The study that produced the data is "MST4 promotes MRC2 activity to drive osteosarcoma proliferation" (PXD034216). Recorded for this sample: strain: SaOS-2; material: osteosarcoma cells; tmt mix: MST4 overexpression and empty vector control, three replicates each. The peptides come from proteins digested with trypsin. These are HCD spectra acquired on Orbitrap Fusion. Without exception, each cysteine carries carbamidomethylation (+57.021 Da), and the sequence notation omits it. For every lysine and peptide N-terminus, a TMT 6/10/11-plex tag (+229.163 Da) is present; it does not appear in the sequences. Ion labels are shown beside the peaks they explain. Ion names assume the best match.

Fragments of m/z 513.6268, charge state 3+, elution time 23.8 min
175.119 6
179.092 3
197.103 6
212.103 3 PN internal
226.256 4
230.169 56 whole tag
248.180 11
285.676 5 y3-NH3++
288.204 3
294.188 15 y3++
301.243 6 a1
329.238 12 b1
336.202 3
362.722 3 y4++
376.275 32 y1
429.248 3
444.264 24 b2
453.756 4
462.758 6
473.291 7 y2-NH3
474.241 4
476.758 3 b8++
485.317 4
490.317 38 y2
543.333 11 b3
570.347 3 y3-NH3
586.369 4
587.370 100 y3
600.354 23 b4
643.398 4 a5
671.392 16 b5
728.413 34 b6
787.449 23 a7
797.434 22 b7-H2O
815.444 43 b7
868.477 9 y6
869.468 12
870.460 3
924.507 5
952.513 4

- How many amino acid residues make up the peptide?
  Residue count: 11.

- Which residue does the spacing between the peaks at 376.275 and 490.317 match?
  The residue mass of asparagine (N) is 114.043, which matches the gap of 114.042.

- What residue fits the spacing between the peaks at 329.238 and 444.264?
  The difference is 115.026, which corresponds to asparagine (N) with deamidation, residue mass 115.027.

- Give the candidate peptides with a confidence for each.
  VN(deam)VGAGSHPNK (confidence 0.99)

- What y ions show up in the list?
  y1, y2, y3, y4 and y6.